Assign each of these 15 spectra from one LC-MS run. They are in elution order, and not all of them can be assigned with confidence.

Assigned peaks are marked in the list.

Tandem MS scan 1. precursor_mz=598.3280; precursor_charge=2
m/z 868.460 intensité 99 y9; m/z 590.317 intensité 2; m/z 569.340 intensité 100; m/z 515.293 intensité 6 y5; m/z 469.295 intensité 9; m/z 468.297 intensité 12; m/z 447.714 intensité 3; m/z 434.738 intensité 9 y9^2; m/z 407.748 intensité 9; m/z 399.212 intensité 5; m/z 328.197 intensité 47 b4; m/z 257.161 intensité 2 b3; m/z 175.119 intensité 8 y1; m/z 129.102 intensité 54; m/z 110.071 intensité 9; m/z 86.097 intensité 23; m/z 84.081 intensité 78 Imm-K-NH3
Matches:
- KGAAPAGQPAATR 80%
- something else 20%
Observed mass: 1194.641 Da

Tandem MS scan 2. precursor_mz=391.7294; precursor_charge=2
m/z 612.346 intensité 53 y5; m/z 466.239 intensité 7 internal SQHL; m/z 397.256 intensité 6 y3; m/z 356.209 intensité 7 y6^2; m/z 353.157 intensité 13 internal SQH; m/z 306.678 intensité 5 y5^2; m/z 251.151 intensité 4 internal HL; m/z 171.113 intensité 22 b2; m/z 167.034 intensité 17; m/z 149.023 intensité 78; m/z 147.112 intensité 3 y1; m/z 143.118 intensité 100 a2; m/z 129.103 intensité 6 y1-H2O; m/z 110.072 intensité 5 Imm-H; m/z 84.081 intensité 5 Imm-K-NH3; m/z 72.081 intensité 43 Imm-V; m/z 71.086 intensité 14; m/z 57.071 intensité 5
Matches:
- AVSQHLK 55%
- something else 45%
Observed mass: 781.444 Da

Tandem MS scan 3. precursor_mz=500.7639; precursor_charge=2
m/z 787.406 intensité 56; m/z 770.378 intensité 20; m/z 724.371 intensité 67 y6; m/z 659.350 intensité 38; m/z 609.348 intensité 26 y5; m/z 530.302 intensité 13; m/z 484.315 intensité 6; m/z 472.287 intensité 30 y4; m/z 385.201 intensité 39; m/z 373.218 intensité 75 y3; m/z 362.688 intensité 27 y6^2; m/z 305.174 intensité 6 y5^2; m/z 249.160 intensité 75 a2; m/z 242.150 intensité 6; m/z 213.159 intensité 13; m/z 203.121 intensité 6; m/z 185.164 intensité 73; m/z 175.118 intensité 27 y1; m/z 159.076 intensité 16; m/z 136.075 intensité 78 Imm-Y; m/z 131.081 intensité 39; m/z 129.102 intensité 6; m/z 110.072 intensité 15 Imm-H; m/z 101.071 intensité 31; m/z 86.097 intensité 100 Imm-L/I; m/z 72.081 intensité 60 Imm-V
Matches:
- YIDHVPTR 90%
Observed mass: 999.513 Da
Residues whose order the peaks leave open: Y1-I2, P6-T7

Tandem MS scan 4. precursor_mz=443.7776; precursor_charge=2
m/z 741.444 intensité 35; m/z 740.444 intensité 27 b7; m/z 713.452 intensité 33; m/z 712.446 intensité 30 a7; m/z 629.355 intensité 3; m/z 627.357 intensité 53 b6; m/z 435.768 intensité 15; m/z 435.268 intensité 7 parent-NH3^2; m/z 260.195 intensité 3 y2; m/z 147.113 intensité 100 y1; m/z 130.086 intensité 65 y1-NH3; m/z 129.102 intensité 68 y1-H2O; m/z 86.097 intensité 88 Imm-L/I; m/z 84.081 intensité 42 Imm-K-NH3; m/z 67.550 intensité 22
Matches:
- NRVSLGLK 35%
- KENVRLK 15%
- something else 50%
Different peptides fit this precursor.
Observed mass: 885.541 Da

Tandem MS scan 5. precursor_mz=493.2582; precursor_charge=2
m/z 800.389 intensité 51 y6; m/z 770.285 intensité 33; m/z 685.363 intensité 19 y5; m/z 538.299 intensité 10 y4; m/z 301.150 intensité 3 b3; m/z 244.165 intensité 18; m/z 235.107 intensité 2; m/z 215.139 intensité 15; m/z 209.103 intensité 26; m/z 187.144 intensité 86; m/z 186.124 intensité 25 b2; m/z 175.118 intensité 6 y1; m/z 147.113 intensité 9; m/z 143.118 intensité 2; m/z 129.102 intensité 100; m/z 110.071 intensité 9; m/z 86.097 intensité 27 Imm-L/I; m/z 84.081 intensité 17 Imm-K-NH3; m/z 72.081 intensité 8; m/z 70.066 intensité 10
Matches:
- GKDFSIYR 90%
Observed mass: 984.502 Da
Residues whose order the peaks leave open: G1-K2, S5-Y7

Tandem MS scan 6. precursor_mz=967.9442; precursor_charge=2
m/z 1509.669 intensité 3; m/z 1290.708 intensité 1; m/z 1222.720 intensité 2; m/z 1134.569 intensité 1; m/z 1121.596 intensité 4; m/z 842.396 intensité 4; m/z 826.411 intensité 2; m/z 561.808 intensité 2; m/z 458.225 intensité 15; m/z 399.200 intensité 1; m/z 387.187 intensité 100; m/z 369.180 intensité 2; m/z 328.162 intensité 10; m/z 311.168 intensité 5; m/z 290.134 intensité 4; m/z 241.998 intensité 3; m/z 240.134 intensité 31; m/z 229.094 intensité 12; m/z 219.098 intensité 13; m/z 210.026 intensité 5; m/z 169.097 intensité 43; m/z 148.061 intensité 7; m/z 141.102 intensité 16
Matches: no reliable match
Observed mass: 1933.874 Da

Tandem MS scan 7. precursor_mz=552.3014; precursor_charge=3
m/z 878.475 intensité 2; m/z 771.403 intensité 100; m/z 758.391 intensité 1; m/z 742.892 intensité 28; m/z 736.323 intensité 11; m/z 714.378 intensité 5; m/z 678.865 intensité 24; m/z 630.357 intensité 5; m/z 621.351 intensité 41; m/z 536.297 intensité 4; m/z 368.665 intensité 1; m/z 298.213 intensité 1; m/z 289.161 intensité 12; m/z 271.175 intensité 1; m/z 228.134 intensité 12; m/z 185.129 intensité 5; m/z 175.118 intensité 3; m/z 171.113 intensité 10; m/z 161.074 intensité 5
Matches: none found
Observed mass: 1653.882 Da

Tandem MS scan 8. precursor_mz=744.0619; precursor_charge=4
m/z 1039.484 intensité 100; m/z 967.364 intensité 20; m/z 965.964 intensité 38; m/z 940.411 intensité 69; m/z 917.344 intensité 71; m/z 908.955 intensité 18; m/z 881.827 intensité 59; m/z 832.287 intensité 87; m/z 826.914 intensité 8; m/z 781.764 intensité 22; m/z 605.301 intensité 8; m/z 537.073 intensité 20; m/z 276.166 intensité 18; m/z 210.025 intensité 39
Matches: no reliable match
Observed mass: 2972.218 Da

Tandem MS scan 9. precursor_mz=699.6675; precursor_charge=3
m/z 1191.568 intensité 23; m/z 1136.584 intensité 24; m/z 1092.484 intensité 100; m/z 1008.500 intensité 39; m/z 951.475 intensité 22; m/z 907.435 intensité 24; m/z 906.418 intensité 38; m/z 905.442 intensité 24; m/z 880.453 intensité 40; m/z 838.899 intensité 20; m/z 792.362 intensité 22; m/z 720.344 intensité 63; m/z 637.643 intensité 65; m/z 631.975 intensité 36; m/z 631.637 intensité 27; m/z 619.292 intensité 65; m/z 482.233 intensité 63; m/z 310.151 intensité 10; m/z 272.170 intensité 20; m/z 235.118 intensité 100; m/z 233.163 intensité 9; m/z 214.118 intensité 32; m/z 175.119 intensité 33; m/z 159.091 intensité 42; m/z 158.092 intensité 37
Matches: no confident match
Observed mass: 2095.981 Da

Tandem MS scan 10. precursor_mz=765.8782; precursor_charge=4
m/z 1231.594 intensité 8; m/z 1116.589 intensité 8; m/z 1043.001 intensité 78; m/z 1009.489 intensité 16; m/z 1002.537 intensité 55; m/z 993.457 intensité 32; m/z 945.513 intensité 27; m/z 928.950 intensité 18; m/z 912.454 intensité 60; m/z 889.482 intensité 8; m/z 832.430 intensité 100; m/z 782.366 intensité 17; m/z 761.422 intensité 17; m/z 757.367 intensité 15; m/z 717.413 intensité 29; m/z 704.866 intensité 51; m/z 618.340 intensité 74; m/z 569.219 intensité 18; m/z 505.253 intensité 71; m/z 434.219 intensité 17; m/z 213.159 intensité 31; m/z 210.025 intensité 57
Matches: no reliable match
Observed mass: 3059.484 Da

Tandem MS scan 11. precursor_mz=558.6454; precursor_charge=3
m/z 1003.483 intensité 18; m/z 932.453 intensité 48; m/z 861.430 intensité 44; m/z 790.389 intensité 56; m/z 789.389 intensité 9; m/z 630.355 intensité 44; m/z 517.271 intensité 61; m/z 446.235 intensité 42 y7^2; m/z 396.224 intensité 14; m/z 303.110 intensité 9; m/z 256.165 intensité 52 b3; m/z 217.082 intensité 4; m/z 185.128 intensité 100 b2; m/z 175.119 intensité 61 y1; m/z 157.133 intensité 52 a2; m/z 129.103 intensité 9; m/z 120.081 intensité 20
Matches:
- IAALETALNM[Oxidation]KLVDR 60%
- something else 40%
Observed mass: 1672.914 Da

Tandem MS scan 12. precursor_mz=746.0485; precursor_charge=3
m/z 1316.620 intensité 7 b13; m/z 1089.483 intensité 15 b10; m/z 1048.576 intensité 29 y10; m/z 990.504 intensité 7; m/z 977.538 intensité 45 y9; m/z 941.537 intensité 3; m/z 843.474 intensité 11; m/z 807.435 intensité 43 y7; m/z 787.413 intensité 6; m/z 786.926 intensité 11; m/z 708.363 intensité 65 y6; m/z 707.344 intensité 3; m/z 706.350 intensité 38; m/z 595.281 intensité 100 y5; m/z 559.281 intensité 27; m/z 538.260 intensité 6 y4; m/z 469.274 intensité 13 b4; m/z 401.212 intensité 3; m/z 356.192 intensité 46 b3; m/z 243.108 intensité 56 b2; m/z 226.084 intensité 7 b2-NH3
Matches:
- NQLLGSMTDEVAGLVLGNNYK 98%
Observed mass: 2235.124 Da
Residues whose order the peaks leave open: N1-Q2, G5-E10, N18-K21

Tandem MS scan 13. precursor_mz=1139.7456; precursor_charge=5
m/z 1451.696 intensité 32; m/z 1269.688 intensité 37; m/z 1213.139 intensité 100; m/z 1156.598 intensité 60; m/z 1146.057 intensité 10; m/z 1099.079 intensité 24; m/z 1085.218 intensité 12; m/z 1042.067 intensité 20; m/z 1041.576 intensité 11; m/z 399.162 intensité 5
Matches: no confident match
Observed mass: 5693.692 Da

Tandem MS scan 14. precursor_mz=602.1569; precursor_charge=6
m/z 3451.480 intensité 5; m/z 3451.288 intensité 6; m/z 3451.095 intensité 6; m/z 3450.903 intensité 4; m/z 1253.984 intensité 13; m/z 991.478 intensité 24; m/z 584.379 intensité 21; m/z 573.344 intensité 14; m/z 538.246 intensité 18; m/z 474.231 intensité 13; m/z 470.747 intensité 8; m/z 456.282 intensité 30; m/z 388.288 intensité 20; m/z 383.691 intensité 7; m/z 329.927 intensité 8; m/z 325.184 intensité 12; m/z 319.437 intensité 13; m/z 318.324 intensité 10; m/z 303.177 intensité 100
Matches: none found
Observed mass: 3606.898 Da

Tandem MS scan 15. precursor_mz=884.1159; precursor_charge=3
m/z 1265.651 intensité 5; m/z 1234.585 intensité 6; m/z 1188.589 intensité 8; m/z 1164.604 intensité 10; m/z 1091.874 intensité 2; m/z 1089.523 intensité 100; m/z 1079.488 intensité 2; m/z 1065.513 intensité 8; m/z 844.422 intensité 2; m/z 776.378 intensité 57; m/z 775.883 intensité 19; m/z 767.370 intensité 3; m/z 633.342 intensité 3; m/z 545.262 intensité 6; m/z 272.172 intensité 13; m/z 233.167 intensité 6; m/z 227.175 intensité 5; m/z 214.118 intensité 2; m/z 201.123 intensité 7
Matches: no confident match
Observed mass: 2649.326 Da

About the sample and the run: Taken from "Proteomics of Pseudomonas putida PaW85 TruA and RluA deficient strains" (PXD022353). organism=Pseudomonas putida KT2440. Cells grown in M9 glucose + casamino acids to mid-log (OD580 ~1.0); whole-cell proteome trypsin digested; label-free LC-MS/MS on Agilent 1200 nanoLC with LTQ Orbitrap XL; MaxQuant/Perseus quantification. Experimental condition: strain: PaW85 (KT2440 isogenic); material: whole cells; genotype: wild type; medium: M9 glucose + casamino acids; time: mid-log phase. The protease here was trypsin. Acquisition was done on LTQ Orbitrap XL.